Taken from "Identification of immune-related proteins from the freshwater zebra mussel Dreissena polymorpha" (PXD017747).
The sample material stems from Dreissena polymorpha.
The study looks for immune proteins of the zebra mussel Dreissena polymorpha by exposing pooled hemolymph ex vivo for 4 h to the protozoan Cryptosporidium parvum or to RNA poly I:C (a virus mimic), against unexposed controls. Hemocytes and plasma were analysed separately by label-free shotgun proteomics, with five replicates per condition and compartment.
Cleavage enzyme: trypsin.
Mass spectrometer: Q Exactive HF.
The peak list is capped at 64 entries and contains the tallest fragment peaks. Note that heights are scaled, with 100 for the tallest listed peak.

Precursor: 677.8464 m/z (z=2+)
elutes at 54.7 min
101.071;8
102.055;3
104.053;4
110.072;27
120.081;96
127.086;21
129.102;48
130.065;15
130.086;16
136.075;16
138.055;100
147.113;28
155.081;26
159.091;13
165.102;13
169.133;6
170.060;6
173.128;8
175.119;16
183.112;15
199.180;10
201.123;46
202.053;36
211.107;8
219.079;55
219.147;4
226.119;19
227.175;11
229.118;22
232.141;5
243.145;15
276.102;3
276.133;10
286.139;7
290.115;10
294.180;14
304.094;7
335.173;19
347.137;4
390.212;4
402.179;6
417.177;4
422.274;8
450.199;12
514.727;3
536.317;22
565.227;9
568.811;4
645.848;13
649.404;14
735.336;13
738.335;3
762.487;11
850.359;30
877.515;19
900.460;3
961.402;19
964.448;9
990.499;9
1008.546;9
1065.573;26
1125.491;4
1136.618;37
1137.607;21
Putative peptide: AM(ox)AGMDLINKFK
Reliability: 99%
Mods: oxidation on M2 | Formula: C59H99N15O17S2 | Calculated monoisotopic mass: 1353.6785 Da | Bonds covered: 10 of 11 | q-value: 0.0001 | Source protein: Vitellogenin domain-containing protein (DPMN_192633, A0A9D4BFA6) | Location: 853-864 | Precursor neutral mass: 1353.678 Da
Fragment ions: M immonium (104.05), F immonium (120.08), y1-H2O (129.10), y1-NH3 (130.09), y1 (147.11), b2-CH4SO (155.08), b2 (219.08), b3-CH4SO (226.12), internal-M(ox)AG (276.10), b3 (290.12), y2 (294.18), internal-GMD (304.09), b4 (347.14), internal-NKF (390.21), internal-GMDL (417.18), y3 (422.27), y4 (536.32), y10++ (568.81), precursor-CH4SO++ (645.85), y5 (649.40), y6 (762.49), y7 (877.52), y8 (1008.55), y9 (1065.57), y10 (1136.62)